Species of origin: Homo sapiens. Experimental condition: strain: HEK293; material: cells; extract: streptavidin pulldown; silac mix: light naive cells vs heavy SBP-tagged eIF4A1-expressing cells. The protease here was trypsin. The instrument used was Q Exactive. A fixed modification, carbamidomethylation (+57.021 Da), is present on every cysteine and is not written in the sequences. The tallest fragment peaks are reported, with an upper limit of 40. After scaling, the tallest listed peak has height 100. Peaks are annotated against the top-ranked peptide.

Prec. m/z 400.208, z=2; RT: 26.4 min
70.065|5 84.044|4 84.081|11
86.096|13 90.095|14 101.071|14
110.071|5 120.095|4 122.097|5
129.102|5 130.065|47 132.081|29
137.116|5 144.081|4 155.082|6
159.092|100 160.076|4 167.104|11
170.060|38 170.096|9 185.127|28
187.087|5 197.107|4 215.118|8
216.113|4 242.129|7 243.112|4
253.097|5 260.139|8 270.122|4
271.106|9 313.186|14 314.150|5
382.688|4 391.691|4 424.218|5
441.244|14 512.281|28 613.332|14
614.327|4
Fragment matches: 185.127 -> y1 +R[Label:13C(6)15N(4)]; 313.186 -> y3 +GA; 512.281 -> y5 +QA; 613.332 -> y6 +T; 270.122 -> b2-18; 260.139 -> a2; 391.691 -> prec-17(2+); 84.044 -> imm Q-17; 101.071 -> imm Q; 159.092 -> imm W
Peptide: WTQAGAR[Label:13C(6)15N(4)], 80%; alternatively WTAQGAR[Label:13C(6)15N(4)], 20%
Neutral mass: 798.401 Da